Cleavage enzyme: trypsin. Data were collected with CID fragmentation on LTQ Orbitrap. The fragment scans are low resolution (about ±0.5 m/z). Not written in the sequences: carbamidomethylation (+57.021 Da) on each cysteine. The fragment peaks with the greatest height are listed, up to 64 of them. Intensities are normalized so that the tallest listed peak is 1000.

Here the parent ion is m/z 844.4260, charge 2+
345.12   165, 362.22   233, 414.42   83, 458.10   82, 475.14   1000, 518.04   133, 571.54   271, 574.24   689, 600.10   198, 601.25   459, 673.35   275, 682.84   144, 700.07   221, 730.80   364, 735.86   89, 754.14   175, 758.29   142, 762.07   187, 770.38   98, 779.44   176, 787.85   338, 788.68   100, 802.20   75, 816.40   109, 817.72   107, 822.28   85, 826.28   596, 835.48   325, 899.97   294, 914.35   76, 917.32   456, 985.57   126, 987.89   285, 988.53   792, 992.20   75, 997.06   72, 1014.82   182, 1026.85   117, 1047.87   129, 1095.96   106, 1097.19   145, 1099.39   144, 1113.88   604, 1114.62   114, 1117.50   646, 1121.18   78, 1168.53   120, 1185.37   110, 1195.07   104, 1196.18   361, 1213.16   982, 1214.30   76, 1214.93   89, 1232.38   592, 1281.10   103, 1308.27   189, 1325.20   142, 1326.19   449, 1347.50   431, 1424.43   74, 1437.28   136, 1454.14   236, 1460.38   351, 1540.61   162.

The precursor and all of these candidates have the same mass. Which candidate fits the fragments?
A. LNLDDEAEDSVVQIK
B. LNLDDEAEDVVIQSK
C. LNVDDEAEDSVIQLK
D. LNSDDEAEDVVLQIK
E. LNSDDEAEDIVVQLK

Select B (LNLDDEAEDVVIQSK). Number of matched b and y ions: 13 for A, 19 for B, 5 for C, 5 for D and 4 for E.

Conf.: 0.99
Identified fragments: 345.12 is y(3)-NH3; 362.22 is y(3); 458.10 is y(4)-NH3; 475.14 is y(4); 574.24 is y(5); 673.35 is y(6); 700.07 is b(6); 730.80 is y(13)²⁺; 754.14 is b(7)-NH3; 770.38 is y(7)-H2O; 787.85 is y(14)²⁺; 835.48 is p-H2O²⁺; 917.32 is y(8); 988.53 is y(9); 997.06 is b(9)-H2O; 1097.19 is b(10)-NH3; 1099.39 is y(10)-H2O; 1117.50 is y(10); 1232.38 is y(11); 1347.50 is y(12); 1460.38 is y(13)